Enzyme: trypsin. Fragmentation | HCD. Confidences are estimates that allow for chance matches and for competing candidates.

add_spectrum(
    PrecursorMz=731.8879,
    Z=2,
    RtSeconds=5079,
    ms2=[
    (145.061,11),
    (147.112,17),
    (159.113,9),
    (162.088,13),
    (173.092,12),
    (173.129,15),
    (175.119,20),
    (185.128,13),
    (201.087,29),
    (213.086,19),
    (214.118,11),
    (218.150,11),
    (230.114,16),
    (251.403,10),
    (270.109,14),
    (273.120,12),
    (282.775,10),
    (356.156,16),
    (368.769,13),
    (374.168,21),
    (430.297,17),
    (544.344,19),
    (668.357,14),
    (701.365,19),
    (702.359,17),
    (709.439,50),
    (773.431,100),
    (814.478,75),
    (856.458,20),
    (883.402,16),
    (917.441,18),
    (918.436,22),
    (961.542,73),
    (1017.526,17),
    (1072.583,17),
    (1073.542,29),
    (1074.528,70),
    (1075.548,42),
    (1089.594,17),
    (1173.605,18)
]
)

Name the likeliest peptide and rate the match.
{"SGQTQFNGVNVLAK": "very strong, 99%"}

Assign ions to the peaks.
814.478 (y8), 961.542 (y9), 374.168 (b4), 544.344 (y5), 1173.605 (y11-NH3), 1072.583 (y10-NH3), 1089.594 (y10), 430.297 (y4), 147.112 (y1), 356.156 (b4-H2O), 273.120 (b3), 218.150 (y2), 145.061 (b2)

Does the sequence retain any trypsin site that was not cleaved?
No missed cleavages.

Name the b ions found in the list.
b2, b3 and b4.

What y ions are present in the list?
y1, y2, y4, y5, y8, y9 and y10.

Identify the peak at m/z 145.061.
Assignment for m/z 145.061: b2, i.e. the first 2 residues (SG), charge 1+.